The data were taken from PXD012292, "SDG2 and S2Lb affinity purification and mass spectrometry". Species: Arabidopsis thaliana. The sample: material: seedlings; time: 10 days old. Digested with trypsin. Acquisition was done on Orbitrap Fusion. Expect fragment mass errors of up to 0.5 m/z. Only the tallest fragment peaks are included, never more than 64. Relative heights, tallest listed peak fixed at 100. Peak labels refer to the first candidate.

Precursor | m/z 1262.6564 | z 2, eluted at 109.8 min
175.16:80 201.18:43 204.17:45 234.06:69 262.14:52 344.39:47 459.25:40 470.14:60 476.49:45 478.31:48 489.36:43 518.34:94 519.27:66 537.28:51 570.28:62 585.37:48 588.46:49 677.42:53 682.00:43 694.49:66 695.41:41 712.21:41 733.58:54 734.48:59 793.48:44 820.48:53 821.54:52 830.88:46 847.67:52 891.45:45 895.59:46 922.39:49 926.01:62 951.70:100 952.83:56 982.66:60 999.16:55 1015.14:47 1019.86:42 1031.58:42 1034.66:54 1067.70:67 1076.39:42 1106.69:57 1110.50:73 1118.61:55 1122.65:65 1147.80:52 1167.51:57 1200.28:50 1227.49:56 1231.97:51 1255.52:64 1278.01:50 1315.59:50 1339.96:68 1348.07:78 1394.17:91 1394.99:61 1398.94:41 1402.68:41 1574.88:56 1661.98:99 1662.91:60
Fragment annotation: 234.06 y2 or a2; 262.14 b2; 476.49 b4; 677.42 b6-NH3; 694.49 b6; 733.58 b7-H2O; 734.48 b7-NH3; 820.48 y7; 951.70 b9; 952.83 b9 iso1; 1034.66 y9; 1348.07 y12
ID: NFITFAGISPEITVLTWNNTASK
Assignment confidence: highly likely, 90%
Modifications: none
Chemical formula: C116H178N28O35
Monoisotopic mass: 2523.3009 Da
Precursor error: -1.1 ppm
Share of listed intensity explained: 21%
Backbone bonds with an ion: 7 of 22
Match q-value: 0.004